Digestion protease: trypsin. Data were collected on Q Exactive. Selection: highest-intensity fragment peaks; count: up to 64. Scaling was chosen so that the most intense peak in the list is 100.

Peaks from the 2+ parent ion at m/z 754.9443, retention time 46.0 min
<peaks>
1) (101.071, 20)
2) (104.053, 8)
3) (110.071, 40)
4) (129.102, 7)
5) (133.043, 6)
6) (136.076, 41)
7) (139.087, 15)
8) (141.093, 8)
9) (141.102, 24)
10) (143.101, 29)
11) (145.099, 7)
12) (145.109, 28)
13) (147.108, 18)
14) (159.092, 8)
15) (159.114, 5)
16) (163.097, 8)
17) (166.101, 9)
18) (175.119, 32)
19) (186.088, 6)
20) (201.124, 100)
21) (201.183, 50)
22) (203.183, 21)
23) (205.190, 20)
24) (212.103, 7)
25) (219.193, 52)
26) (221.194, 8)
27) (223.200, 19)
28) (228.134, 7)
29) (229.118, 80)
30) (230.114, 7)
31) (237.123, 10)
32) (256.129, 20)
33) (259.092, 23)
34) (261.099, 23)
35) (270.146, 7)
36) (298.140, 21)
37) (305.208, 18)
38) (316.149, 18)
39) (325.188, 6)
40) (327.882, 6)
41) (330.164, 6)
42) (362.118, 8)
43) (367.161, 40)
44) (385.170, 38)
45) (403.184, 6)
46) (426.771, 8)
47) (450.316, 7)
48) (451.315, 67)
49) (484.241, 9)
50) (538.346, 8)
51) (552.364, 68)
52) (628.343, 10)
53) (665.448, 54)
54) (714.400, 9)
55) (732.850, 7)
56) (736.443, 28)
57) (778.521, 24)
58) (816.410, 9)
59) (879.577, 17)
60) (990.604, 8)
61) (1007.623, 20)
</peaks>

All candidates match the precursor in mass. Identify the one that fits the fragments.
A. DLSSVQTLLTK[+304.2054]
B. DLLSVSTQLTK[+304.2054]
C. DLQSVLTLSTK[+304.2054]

Choice A (DLSSVQTLLTK[+304.2054]).

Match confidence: confident, 99%
Assigned peaks: 201.12: a2; 229.12: b2; 552.36: y2; 451.32: y1; 665.45: y3; 385.17: b4-H2O; 778.52: y4; 298.14: b3-H2O; 101.07: imm(Q); 1007.62: y6; 305.21: cleaved tag; 316.15: b3; 879.58: y5; 484.24: b5-H2O; 990.60: y6-NH3; 212.10: QT-H2O internal; 230.11: QT internal; 228.13: VQ internal; 403.18: b4